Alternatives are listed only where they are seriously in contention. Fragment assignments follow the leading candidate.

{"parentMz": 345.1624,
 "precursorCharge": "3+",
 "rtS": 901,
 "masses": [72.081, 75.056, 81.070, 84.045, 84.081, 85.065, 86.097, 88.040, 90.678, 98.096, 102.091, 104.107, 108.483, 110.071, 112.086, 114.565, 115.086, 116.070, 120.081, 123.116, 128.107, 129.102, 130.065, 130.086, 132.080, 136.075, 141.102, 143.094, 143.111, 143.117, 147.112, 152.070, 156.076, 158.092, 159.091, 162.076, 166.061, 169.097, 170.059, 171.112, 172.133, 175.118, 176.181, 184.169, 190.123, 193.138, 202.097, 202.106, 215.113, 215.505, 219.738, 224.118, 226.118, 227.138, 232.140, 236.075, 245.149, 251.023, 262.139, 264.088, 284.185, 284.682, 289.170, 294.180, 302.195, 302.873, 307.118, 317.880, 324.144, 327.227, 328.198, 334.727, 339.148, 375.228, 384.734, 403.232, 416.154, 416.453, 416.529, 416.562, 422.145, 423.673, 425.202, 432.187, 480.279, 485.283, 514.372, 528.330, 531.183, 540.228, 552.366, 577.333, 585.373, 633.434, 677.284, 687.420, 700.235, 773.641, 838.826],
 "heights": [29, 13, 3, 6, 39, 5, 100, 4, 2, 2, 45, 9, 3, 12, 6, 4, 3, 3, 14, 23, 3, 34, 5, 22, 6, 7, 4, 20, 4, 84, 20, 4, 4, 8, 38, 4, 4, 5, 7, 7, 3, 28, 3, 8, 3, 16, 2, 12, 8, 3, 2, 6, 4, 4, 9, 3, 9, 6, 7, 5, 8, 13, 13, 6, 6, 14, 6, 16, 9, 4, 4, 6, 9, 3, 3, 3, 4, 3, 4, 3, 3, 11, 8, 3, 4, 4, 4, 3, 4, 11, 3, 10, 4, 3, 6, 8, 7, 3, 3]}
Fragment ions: 84.081 is imm. K-NH3, 86.097 is imm. L/I, 88.040 is imm. D, 110.071 is imm. H, 129.102 is y1-H2O+, 130.086 is y1-NH3+, 136.075 is imm. Y, 143.117 is a2+, 147.112 is y1+, 159.091 is imm. W, 171.112 is b2+, 262.139 is y2+, 339.148 is y5++, 416.154 is HN(+0.98)Y internal, 423.673 is y6-NH3++, 425.202 is y3+, 432.187 is y6++, 531.183 is HN(+0.98)YD internal, 540.228 is y4+, 677.284 is y5+
Peptide: GIWHN(+0.98)YDK
Probability: 90%
Modified residues: deamidation on N5
Chemical formula: C48H64N12O14
Calculated monoisotopic mass: 1032.4665 Da
Precursor error: -1.1 ppm
Share of listed intensity explained: 43%
Bond coverage: 6 of 7
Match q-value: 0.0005
Protein match: Creatine kinase S-type, mitochondrial (Ckmt2, Q6P8J7)
Taxon: Mus musculus

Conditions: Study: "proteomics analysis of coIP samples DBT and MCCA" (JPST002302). The sample was sourced from Mus musculus. Recorded for this sample: genotype: wild type; treatment: anti-MCCA antibody pull-down. The proteins underwent trypsin digestion. Measured on Q Exactive (HCD).